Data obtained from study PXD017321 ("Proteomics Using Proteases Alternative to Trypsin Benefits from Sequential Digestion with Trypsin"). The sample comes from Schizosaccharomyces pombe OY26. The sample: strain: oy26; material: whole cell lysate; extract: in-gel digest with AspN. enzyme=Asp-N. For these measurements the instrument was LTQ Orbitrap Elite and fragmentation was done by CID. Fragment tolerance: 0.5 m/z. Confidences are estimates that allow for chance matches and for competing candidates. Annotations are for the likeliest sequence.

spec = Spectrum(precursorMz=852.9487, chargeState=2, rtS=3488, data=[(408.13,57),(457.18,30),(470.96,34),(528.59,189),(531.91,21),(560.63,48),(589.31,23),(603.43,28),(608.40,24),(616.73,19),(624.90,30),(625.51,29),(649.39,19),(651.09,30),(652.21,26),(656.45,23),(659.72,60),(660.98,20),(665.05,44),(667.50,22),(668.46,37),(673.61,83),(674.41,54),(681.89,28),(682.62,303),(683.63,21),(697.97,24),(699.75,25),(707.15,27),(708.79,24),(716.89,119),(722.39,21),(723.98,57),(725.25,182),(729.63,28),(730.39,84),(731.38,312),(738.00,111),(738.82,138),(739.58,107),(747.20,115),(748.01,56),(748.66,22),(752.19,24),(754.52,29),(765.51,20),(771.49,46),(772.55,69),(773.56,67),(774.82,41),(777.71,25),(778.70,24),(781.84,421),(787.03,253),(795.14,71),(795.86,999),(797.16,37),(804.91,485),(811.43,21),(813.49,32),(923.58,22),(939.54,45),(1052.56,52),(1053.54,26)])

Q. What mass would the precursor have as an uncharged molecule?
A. Take the m/z, subtract 1.00728, multiply what remains by 2, and you get 1703.883 Da.

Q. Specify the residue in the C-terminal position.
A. Proline (P).

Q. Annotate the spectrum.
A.
ion	m/z
y7	771.49
y12^2+	731.38
b3 +DEY	408.13
b11^2+	682.62
b12^2+ +I	738.82
y9^2+ or y5	528.59
y13^2+ or b13^2+	795.86

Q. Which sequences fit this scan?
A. {"DEYIEKRSRGEIIP": 0.99}

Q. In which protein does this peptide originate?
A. Large ribosomal subunit protein uL16A (rpl1001, Q09127), residues 179 to 192 (shared; other genes: 1).

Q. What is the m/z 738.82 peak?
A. m/z 738.82 is labelled b12^2+, which refers to the first 12 residues (DEYIEKRSRGEI), charge 2+.

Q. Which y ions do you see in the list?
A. y7 and y12.

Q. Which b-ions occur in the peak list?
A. b3, b11 and b12.